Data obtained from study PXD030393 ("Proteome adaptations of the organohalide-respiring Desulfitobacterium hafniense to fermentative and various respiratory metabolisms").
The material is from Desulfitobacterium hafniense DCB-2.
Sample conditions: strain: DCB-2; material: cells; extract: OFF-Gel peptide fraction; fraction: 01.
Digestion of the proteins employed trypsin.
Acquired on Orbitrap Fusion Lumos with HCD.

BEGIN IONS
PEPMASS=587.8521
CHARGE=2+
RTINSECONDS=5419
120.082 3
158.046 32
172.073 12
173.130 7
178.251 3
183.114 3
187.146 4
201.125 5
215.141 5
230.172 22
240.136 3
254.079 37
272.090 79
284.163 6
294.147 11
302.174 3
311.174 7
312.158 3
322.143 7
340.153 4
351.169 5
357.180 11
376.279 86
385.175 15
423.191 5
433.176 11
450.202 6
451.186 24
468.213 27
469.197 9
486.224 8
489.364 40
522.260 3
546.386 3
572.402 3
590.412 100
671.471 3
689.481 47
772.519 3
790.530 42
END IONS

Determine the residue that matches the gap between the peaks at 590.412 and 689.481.
The peaks are 99.069 apart, matching valine (V) with residue mass 99.068.

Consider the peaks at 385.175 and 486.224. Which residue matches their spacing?
The two peaks differ by 101.049; this matches threonine (T), residue mass 101.048.

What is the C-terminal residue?
K, lysine.

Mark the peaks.
y3 = 590.412; y1 = 376.279; y4 = 689.481; y5 = 790.530; y2 = 489.364; b4-H2O = 468.213; tag ion = 230.172; b3 = 385.175; a3 = 357.180; b4-NH3 = 469.197; b4 = 486.224; int(TV-CO) = 173.130; int(TVT-H2O) = 284.163; int(TI) = 215.141; int(TV) = 201.125; int(TI-CO) = 187.146; int(TV-H2O) = 183.114; y5-H2O = 772.519; y3-H2O = 572.402; y4-H2O = 671.471; int(TVT) = 302.174

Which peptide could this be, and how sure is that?
[Acetyl]-VNETVTIK[TMT6plex] [firm, 99%]

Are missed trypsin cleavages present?
It has none.

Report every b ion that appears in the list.
b3 and b4.

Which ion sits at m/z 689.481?
What appears at m/z 689.481 is y4, namely the last 4 residues (VTIK), charge 1+.

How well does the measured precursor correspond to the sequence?
m/z calculated: 587.8477. Resulting error: +7.5 ppm.